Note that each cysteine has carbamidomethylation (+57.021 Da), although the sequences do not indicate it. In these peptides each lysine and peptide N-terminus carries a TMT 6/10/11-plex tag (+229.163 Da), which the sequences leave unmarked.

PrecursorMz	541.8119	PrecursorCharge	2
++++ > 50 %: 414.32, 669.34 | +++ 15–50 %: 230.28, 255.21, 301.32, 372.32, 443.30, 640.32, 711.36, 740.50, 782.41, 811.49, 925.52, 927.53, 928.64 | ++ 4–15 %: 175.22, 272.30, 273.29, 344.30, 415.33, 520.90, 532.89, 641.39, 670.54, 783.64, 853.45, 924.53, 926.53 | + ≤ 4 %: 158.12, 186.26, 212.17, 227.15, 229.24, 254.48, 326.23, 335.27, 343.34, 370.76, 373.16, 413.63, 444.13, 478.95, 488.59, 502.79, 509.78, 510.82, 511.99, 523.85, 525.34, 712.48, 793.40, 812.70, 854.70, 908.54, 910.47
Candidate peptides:
  AAAPEAAPR (secure)
Modifications: only the fixed ones
Monoisotopic mass: 1081.6083 Da
Bonds covered: 7 of 8
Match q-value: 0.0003
Protein: RRM domain-containing protein (PAPYR_2033, A0ABQ8UUN9)
Protein's organism: Paratrimastix pyriformis
Order not fixed by the main ion series: P4-E5
Fragment ions: [(175.22, "y1"), (255.21, "y2-NH3"), (272.30, "y2"), (301.32, "b1"), (326.23, "y3-NH3"), (343.34, "y3"), (344.30, "a2"), (372.32, "b2"), (373.16, "b2 isotope"), (414.32, "y4"), (443.30, "b3"), (444.13, "b3 isotope"), (532.89, "prec-H2O++"), (640.32, "y6"), (641.39, "y6 isotope"), (669.34, "b5"), (711.36, "y7"), (740.50, "b6"), (782.41, "y8"), (811.49, "b7"), (908.54, "b8")]

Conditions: Sample source (organism): Paratrimastix pyriformis. Conditions of this sample: material: cells; tmt channels: differential centrifugation subcellular fractions (LOPIT). Proteins were cut into peptides with trypsin. Mass spectrometer: Orbitrap Fusion. Fragmentation method: CID. Fragment masses are of low resolution, good to about 0.5 m/z.